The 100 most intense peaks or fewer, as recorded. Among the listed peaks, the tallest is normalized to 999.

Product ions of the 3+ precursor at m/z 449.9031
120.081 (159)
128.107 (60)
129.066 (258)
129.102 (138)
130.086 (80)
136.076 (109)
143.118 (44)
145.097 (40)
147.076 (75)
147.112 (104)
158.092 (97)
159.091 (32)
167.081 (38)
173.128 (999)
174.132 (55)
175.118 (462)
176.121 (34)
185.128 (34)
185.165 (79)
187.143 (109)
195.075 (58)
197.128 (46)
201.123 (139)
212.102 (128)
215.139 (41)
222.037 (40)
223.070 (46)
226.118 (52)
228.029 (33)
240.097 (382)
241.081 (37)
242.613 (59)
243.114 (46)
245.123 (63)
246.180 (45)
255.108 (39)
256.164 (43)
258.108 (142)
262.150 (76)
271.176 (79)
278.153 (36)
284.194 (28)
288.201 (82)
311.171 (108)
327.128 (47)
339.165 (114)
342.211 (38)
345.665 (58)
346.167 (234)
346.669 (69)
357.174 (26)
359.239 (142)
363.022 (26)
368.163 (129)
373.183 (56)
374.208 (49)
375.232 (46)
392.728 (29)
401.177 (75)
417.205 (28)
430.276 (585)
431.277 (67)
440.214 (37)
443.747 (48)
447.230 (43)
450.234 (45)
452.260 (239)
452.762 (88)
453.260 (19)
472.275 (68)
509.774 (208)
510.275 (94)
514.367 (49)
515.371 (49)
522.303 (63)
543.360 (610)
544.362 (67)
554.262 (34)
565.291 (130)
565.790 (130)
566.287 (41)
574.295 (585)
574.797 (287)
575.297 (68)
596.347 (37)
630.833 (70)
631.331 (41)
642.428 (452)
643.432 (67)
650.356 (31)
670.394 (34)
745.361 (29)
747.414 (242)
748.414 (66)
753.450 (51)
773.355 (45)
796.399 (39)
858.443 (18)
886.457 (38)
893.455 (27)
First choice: SLEDRPQFISR (confident, 99%)
Elemental formula: C58H94N18O19
Precursor error: -5.0 ppm
Explained intensity: 43%
Cleavages seen: 10 of 10
Protein: Unconventional myosin-IXa (Myo9a, Q8C170)
Position in protein: 2474-2484
Residues whose order the peaks leave open: none
Fragment ions:
F immonium	120.08
y1-NH3	158.09
a2	173.13
a2 iso1	174.13
y1	175.12
y1 iso1	176.12
b2	201.12
y2-NH3	245.12
y2	262.15
PQF internal	373.18
y6 2+	374.21
y3	375.23
EDR internal	401.18
y7-NH3 2+	443.75
y7 2+	452.26
y7 2+ iso1	452.76
y7 2+ iso2	453.26
y8 2+	509.77
y8 2+ iso1	510.28
y4	522.30
y9-H2O 2+	565.29
y9-H2O 2+ iso1	565.79
y9-H2O 2+ iso2	566.29
y9 2+	574.30
y9 2+ iso1	574.80
y9 2+ iso2	575.30
y10 2+	630.83
y10 2+ iso1	631.33
y5	650.36
y6	747.41
y6 iso1	748.41

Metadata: Derived from Mus musculus. Experimental condition: material: male germ cells; fraction: fraction 2. Proteins were proteolysed with trypsin. Instrument: Q Exactive HF (fragmentation by HCD).